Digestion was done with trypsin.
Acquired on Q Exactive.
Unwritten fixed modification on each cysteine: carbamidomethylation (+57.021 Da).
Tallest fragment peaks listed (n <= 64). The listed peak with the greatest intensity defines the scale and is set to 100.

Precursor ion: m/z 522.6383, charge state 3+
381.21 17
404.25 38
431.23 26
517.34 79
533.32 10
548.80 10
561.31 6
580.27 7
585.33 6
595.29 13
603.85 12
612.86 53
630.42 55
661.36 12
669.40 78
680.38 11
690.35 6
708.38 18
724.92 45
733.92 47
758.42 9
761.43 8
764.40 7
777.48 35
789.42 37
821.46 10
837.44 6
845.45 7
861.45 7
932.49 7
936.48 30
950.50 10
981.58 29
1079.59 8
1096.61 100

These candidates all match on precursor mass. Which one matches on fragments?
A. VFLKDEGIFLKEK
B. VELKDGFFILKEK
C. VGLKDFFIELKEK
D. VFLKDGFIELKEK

Option: B; peptide: VELKDGFFILKEK. Matches (b and y ions) = 6 for A, 13 for B, 3 for C and 4 for D.

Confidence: 0.99
Peak identities: 404.25: y3 | 517.34: y4 | 548.80: y9++ | 585.33: b5 | 603.85: y10-H2O++ | 612.86: y10++ | 630.42: y5 | 669.40: y11++ | 724.92: y12-H2O++ | 733.92: y12++ | 777.48: y6 | 789.42: b7 | 936.48: b8 | 981.58: y8 | 1079.59: y9-NH3 | 1096.61: y9